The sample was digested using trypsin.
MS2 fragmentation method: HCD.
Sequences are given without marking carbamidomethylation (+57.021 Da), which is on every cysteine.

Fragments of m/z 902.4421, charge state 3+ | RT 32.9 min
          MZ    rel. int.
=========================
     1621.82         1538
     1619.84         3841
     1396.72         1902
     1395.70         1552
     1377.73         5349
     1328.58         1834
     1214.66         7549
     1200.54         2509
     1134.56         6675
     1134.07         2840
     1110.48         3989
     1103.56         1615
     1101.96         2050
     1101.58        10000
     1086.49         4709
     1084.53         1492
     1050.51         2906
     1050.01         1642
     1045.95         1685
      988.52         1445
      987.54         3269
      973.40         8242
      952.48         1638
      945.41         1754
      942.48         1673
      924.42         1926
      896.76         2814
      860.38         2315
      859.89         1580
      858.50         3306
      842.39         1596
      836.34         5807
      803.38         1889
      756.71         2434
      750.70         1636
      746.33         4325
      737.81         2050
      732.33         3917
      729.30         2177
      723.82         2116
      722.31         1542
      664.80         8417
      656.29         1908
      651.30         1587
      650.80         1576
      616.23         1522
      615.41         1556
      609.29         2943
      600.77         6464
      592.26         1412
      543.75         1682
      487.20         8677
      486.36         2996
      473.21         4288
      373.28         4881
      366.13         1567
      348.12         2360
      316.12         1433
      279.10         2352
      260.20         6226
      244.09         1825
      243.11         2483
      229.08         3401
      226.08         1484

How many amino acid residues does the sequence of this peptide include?
22 residues long.

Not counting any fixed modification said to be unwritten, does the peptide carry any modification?
Yes. What should be reported: acetylation on the N-terminus.

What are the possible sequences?
1) [Acetyl]-GESDKYNHINQYLNENEEILLK, 99%

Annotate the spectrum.
int. NE-H2O = 226.08, b(2) = 229.08, int. NQ = 243.11, int. NE = 244.09, y(2) = 260.20, b(3) = 316.12, y(3) = 373.28, y(4) = 486.36, b(8) 2+ = 487.20, b(9) 2+ = 543.75, b(10)-NH3 2+ = 592.26, b(10) 2+ = 600.77, y(5) = 615.41, b(11)-NH3 2+ = 656.29, b(11) 2+ = 664.80, b(6) = 722.31, b(12)-NH3 2+ = 737.81, b(12) 2+ = 746.33, b(7) = 836.34, y(7) = 858.50, b(14) 2+ = 859.89, b(14) 2+ 13C = 860.38, parent-NH3 3+ = 896.76, b(15) 2+ = 924.42, a(8) = 945.41, b(8) = 973.40, y(8) = 987.54, b(17) 2+ = 1045.95, y(9)-NH3 = 1084.53, b(9) = 1086.49, y(9) = 1101.58, b(18)-NH3 2+ = 1101.96, b(18) 2+ = 1110.48, b(10) = 1200.54, y(10) = 1214.66, b(11) = 1328.58, y(11) = 1377.73, y(13) = 1619.84

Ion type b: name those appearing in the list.
b2, b3, b6, b7, b8, b9, b10, b11, b12, b14, b15, b17 and b18.

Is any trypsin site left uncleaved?
Yes, 1; the enzyme did not cut after K5.